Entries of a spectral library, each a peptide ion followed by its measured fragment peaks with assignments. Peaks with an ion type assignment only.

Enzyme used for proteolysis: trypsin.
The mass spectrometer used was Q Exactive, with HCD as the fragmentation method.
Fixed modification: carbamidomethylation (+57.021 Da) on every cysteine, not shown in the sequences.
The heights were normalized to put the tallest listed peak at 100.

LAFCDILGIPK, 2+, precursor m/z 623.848
86.0968=98 (immonium L/I)
101.1076=2 (immonium K)
120.0808=100 (immonium F)
129.1022=16 (y(1)-H2O)
130.0862=5 (y(1)-NH3)
133.0429=7 (immonium C(cam))
143.1177=5 (internal LG-CO)
147.1125=13 (y(1))
157.1333=37 (a(2))
171.1124=3 (internal LG)
185.1282=31 (b(2))
191.1175=11 (internal AF-CO)
199.1801=10 (internal IL-CO)
201.1230=4 (internal DI-CO)
219.1124=3 (internal AF)
226.1545=13 (y(2)-H2O)
227.1749=4 (internal IL)
229.1179=3 (internal DI)
244.1651=80 (y(2))
276.0644=8 (internal CD)
280.1108=3 (internal FC-CO)
284.1962=3 (internal ILG)
308.1058=8 (internal FC)
332.1960=3 (b(3))
342.2014=2 (internal DIL)
357.2488=3 (y(3))
379.1418=2 (internal AFC)
389.1480=7 (internal CDI)
399.2231=10 (internal DILG)
414.2702=12 (y(4))
423.1323=10 (internal FCD)
458.2517=3 (y(8) 2+)
494.1696=2 (internal AFCD)
502.2313=3 (internal CDIL)
527.3544=7 (y(5))
531.7842=2 (y(9) 2+)
536.2158=3 (internal FCDI)
607.2532=3 (b(5))
640.4373=5 (y(6))
720.3359=2 (b(6))
755.4644=13 (y(7))
890.4408=2 (b(8))
915.4949=15 (y(8))
1062.5626=8 (y(9))
1133.5997=4 (y(10))
Chance of being right: 99%

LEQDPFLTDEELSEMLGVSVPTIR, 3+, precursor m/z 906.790
235.1442=6 (y(4)-NH3 2+)
358.2102=6 (internal PFL)
469.2784=22 (y(4)-NH3)
475.1651=7 (internal TDEE)
486.2199=20 (b(4))
486.3037=59 (y(4))
574.2910=23 (internal PFLTD)
585.3719=30 (y(5))
672.4028=65 (y(6))
730.3397=11 (b(6))
771.4702=31 (y(7))
828.4949=100 (y(8))
843.4234=29 (b(7))
941.5770=31 (y(9))
944.4791=17 (b(8))
1059.5427=34 (y(19)-H2O 2+)
1072.6140=9 (y(10))
1317.5880=10 (b(11))
1318.5879=11 (b(11) iso1)
1646.7454=9 (b(14))
Chance of being right: 99%

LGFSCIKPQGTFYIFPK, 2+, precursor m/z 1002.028
147.1126=19 (y(1))
171.1126=3 (b(2))
217.1333=4 (internal FP-CO)
226.1182=6 (internal PQ)
226.1546=20 (y(2)-H2O)
227.1394=2 (y(2)-NH3)
235.1073=4 (internal FS)
242.1861=4 (internal IK)
244.1652=100 (y(2))
245.1283=5 (internal FP)
246.1263=7 (internal CI-CO)
248.0695=9 (internal SC)
274.1214=8 (internal CI)
283.1406=6 (internal PQG)
292.1289=5 (internal GFS)
311.1394=3 (internal FY)
318.1808=7 (b(3))
343.1412=6 (internal SCI-H2O)
361.1525=7 (internal SCI)
373.2235=3 (y(3)-H2O)
384.1871=8 (internal PQGT)
387.2024=7 (b(4)-H2O)
391.2334=39 (y(3))
395.1386=3 (internal FSC)
405.2129=8 (b(4))
452.1595=3 (internal GFSC)
469.2093=3 (internal GTFY)
504.3174=5 (y(4))
531.2575=8 (internal PQGTF)
537.2477=6 (a(5))
547.2324=6 (b(5)-H2O)
565.2437=12 (b(5))
650.3329=10 (a(6))
659.8336=3 (b(12)-H2O 2+)
667.3818=4 (y(5))
668.8369=3 (b(12) 2+)
669.3411=3 (b(12) 2+ iso1)
678.3283=11 (b(6))
694.3185=12 (internal PQGTFY)
806.4222=8 (b(7))
972.5134=3 (y(8))
1031.5375=3 (b(9))
1082.5660=8 (y(9)-H2O)
1083.5696=8 (y(9)-H2O iso1)
1189.6049=3 (b(11))
1197.6298=34 (y(10))
1198.6324=34 (y(10) iso1)
1325.7269=10 (y(11))
1326.7279=13 (y(11) iso1)
1336.6719=5 (b(12))
1499.7361=7 (b(13))
1500.7360=8 (b(13) iso1)
1612.8208=4 (b(14))
1759.8896=6 (b(15))
1760.8900=12 (b(15) iso1)
Chance of being right: 99%

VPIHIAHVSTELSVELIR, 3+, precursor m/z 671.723
158.0922=8 (y(1)-NH3)
169.1333=24 (a(2))
175.1187=39 (y(1))
197.1282=34 (b(2))
322.1867=15 (internal HIA)
348.2025=19 (internal PIH)
384.7288=48 (b(7) 2+)
401.2864=20 (y(3))
434.2637=8 (b(8) 2+)
447.2703=11 (b(4))
459.2458=8 (internal HIAH)
461.2871=8 (internal PIHI)
468.7741=12 (b(9)-H2O 2+)
477.7798=8 (b(9) 2+)
519.2971=8 (b(10)-H2O 2+)
530.3289=35 (y(4))
532.3245=12 (internal PIHIA)
560.3551=9 (b(5))
583.8185=9 (b(11)-H2O 2+)
592.8242=20 (b(11) 2+)
629.3976=35 (y(5))
631.3925=16 (b(6))
669.3821=20 (internal PIHIAH)
716.4291=100 (y(6))
740.4573=12 (a(7))
768.4508=35 (b(7))
829.5130=61 (y(7))
852.4748=24 (y(15) 2+)
909.0153=8 (y(16) 2+)
958.5546=34 (y(8))
1059.6049=36 (y(9))
1128.6221=8 (y(10)-H2O)
1146.6350=79 (y(10))
1245.7030=16 (y(11))
1382.7618=13 (y(12))
1453.7987=14 (y(13))
Chance of being right: 99%

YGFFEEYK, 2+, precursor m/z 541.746
84.0448=1 (immonium E-H2O)
84.0812=6 (immonium K-NH3)
102.0552=1 (immonium E)
120.0808=50 (immonium F)
129.1022=8 (y(1)-H2O)
130.0862=4 (y(1)-NH3)
136.0756=100 (immonium Y)
147.1126=8 (y(1))
177.1020=3 (internal GF-CO)
193.0970=7 (a(2))
205.0970=1 (internal GF)
221.0918=10 (b(2))
249.1233=2 (internal FE-CO)
259.0924=2 (internal EE)
267.1487=5 (internal FF-CO)
277.1180=5 (internal FE)
292.1654=2 (y(2)-H2O)
295.1437=2 (internal FF)
310.1757=12 (y(2))
352.1653=2 (internal GFF)
368.1597=2 (b(3))
406.1601=5 (internal FEE)
421.2075=5 (y(3)-H2O)
424.1855=1 (internal FFE)
439.2183=3 (y(3))
481.2074=1 (internal GFFE)
550.2501=2 (y(4)-H2O)
568.2604=6 (y(4))
715.3290=9 (y(5))
862.3967=4 (y(6))
919.4183=10 (y(7))
Chance of being right: 99%